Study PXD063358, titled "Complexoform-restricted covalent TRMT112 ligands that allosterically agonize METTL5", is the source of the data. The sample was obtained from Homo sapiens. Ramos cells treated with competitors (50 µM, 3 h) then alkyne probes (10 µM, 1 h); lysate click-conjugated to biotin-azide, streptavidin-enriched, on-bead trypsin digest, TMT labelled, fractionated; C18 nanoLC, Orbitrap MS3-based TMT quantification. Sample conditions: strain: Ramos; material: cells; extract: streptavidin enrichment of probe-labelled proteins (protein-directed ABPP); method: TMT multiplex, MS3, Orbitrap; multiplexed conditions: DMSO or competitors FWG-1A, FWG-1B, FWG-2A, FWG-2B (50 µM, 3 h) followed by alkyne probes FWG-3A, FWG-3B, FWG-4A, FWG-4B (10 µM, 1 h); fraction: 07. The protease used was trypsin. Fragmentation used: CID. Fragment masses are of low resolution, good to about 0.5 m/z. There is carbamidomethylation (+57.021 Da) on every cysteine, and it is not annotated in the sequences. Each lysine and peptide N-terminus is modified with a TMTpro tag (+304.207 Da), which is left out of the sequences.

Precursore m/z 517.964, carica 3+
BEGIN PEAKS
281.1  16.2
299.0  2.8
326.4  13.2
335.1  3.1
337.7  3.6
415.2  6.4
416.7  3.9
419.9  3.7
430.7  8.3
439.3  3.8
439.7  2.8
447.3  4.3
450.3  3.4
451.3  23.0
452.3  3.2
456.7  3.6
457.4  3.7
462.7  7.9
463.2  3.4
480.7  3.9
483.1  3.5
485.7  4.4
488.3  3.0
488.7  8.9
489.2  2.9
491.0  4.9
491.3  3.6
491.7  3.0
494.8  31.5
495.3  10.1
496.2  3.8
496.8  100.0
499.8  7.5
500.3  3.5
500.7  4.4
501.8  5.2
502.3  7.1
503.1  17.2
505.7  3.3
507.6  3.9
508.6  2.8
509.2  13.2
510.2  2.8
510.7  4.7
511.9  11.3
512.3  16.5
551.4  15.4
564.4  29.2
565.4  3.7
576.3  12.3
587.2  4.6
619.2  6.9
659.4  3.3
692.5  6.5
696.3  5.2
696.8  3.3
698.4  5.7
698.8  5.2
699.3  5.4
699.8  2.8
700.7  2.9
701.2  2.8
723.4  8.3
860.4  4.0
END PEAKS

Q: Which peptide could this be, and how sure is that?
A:
* AAEM(ox)HQLK, probability 0.99

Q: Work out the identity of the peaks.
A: 494.8 is b6++ | 564.4 is y2 | 451.3 is y1 | 512.3 is precursor-H2O+++ | 551.4 is b7++ | 326.4 is y5+++ | 576.3 is b3 | 488.7 is y5++ | 430.7 is b5++ | 723.4 is b4 | 692.5 is y3 | 447.3 is b2 | 860.4 is b5 | 565.4 is y2 M+1 | 452.3 is y1 M+1